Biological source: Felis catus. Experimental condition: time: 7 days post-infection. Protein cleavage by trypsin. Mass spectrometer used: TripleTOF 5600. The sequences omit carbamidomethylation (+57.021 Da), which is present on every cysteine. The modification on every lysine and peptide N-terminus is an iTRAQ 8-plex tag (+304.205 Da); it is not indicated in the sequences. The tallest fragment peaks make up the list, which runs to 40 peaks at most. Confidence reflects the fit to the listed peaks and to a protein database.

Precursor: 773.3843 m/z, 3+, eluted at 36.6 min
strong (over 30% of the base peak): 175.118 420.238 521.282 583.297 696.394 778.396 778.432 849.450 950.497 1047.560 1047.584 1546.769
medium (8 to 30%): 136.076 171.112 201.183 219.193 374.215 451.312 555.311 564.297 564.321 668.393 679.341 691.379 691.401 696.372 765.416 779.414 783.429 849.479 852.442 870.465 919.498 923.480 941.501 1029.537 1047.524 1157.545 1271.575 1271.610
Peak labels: b1 (420.238) | b2 (583.297) | y7 (778.432) | y8 (849.450) | y10 (1047.560) | y1 (175.118) | y9 (950.497) | b3 (696.394) | y4 (521.282) | b5-H2O (852.442) | y6 (691.379) | b6-H2O (923.480) | b9 (1271.610) | y3 (374.215) | imm(Y) (136.076) | a2 (555.311) | b6 (941.501) | b8 (1157.545) | b4-H2O (765.416) | b4 (783.429) | a3 (668.393) | int GL (171.112) | y10-H2O (1029.537) | b5 (870.465)
Match: DYLSSATDNPTASGLFAQR
Confidence in the match: 99%
Competing matches: none
Modified residues: only the fixed ones
Error: -7.9 ppm
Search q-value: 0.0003
Taxon: Felis catus
Neutral mass: 2317.131 Da
Order not fixed by the main ion series: T7-D8, G14-L15, A17-Q18